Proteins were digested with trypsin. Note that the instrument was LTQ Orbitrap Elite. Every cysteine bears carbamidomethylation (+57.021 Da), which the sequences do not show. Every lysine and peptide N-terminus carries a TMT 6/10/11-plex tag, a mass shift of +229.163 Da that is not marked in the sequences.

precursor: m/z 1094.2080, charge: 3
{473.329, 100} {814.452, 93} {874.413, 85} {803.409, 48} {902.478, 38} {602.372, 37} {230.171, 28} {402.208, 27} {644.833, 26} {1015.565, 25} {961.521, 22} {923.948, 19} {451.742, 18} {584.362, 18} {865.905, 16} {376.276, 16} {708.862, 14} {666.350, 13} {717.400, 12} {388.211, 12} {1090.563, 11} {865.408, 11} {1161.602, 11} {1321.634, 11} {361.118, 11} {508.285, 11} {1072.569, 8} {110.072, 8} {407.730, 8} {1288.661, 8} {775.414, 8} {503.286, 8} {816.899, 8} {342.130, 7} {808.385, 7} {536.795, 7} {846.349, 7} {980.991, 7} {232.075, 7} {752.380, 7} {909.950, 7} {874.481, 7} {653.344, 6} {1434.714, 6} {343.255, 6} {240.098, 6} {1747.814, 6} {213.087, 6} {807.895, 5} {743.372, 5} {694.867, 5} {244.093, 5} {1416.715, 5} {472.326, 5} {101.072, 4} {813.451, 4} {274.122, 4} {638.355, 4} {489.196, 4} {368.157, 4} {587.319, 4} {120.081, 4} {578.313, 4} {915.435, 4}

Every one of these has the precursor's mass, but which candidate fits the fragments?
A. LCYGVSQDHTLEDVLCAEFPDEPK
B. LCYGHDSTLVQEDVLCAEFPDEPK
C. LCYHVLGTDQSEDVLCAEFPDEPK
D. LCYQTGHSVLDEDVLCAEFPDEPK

Selected: C, LCYHVLGTDQSEDVLCAEFPDEPK.

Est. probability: 99%
Fragment assignments:
mz,ion
376.276,y1
473.329,y2
602.372,y3
717.400,y4
814.452,y5
407.730,y5++
961.521,y6
1090.563,y7
1161.602,y8
1321.634,y9
1434.714,y10
343.255,b1
503.286,b2
666.350,b3
803.409,b4
402.208,b4++
902.478,b5
451.742,b5++
1015.565,b6
508.285,b6++
536.795,b7++
587.319,b8++
1288.661,b9
644.833,b9++
1416.715,b10
708.862,b10++
752.380,b11++
816.899,b12++
1747.814,b13
874.413,b13++
923.948,b14++
584.362,y3-H2O
578.313,b8-H2O++
743.372,b11-H2O++
807.895,b12-H2O++
808.385,b12-NH3++
865.408,b13-H2O++
865.905,b13-NH3++
915.435,b14-NH3++
638.355,a3
775.414,a4
874.481,a5
213.087,int. PD
232.075,int. CA
244.093,int. DQ
274.122,int. LC
342.130,int. PDE
361.118,int. CAE
489.196,int. EFPD
101.072,imm Q
110.072,imm H
120.081,imm F
230.171,tag ion